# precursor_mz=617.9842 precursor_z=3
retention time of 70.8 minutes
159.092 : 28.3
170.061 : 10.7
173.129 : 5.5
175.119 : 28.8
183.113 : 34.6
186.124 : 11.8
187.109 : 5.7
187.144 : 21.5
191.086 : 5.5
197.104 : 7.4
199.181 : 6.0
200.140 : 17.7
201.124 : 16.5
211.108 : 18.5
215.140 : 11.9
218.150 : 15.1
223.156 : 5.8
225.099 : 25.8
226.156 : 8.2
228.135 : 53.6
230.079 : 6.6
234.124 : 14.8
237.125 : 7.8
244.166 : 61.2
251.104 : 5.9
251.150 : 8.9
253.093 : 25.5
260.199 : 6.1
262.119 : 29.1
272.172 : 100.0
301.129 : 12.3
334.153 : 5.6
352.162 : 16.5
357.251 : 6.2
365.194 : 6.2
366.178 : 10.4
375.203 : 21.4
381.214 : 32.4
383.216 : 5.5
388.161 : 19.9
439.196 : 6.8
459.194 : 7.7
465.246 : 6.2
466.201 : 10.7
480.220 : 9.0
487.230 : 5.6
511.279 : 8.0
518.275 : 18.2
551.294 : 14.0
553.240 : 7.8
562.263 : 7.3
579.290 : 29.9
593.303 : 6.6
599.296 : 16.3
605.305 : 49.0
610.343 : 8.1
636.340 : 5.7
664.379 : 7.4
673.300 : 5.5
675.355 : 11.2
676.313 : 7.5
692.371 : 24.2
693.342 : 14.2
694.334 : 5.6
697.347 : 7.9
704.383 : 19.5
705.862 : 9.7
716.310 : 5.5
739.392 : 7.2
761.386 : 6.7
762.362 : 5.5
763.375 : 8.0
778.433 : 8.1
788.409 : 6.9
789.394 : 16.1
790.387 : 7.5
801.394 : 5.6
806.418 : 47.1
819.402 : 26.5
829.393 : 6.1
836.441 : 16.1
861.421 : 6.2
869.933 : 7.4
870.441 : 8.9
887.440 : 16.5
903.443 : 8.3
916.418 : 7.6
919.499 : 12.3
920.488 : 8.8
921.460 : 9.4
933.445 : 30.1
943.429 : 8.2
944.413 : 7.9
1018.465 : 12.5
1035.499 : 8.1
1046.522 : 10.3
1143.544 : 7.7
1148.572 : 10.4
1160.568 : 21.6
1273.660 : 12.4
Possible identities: {"LNVDHLNINDVSHYAK": "high, 99%"}
Mods: none
Chemical formula: C81H126N24O26
Share of listed intensity explained: 44%
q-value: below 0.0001
Source protein: Uncharacterized protein (A0A8R2AKT2)
Location: 49-64
Species: Bombyx mori
Neutral mass: 1850.931 Da
Identified fragments:
228.135  b2
605.305  y5
806.418  b7
381.214  y3
933.445  y8
579.290  b5
819.402  y7
692.371  b6
1160.568  y10
388.161  int. SHY
211.108  b2-NH3
518.275  y4
200.140  a2
201.124  y2-NH3
352.162  int. VDH
789.394  b7-NH3
218.150  y2
551.294  a5
1273.660  y11
919.499  b8
366.178  int. DHL
1148.572  b10
1046.522  y9
705.862  y12++
480.220  int. DHLN
870.441  y15++ M+1
763.375  y13++
697.347  y12-NH3++
1143.544  y10-NH3
916.418  y8-NH3
664.379  a6
869.933  y15++
562.263  b5-NH3
788.409  b7-H2O
439.196  int. DVSH
365.194  int. HLN
465.246  int. VDHL
861.421  y15-NH3++
801.394  y7-H2O
487.230  int. VSHY

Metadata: The sample under study is from Bombyx mori. Experimental condition: material: whole animal; time: pupa, day 3 post-pupation; stage: pupa. The protein sample was treated with trypsin for digestion. Note that the data were acquired on Orbitrap Exploris 480 with HCD fragmentation.